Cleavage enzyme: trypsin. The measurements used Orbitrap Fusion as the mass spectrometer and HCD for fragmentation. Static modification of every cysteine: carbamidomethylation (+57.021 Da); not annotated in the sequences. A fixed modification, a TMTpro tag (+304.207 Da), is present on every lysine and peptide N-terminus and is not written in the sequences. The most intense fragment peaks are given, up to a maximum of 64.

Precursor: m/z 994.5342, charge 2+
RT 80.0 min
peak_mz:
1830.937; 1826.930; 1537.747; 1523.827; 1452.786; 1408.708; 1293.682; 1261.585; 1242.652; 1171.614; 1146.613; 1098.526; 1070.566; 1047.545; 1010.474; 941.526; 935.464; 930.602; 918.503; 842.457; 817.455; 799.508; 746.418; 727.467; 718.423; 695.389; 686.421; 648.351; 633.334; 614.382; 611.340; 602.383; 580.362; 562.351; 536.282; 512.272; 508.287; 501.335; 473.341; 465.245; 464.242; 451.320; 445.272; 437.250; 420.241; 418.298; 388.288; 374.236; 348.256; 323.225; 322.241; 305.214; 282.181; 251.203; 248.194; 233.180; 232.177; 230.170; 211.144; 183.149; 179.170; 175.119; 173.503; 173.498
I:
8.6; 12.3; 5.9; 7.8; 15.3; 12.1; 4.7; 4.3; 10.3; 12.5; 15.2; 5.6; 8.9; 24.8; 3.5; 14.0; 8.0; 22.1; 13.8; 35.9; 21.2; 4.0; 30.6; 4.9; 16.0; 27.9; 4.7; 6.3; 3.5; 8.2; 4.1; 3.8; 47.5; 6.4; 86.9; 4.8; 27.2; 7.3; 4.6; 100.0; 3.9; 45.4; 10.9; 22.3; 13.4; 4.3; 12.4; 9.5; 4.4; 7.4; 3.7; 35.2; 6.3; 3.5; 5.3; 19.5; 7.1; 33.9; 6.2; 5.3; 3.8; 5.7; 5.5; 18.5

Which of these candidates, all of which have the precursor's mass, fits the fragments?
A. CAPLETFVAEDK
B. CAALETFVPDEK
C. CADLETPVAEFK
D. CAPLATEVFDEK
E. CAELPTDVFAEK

(D)
Counting the matched b and y ions gives 11 for A, 10 for B, 6 for C, 21 for D and 8 for E.

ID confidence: 99%
Assigned peaks: 183.149 int. PL-CO, 211.144 int. PL, 282.181 int. APL, 305.214 whole tag, 437.250 a1, 451.320 y1, 465.245 b1, 508.287 a2, 512.272 int. PLATE, 536.282 b2, 562.351 y2-H2O, 580.362 y2, 611.340 int. PLATEV, 633.334 b3, 695.389 y3, 718.423 a4, 746.418 b4, 817.455 b5, 842.457 y4, 918.503 b6, 941.526 y5, 1047.545 b7, 1070.566 y6, 1146.613 b8, 1171.614 y7, 1242.652 y8, 1293.682 b9, 1408.708 b10, 1452.786 y10, 1523.827 y11, 1537.747 b11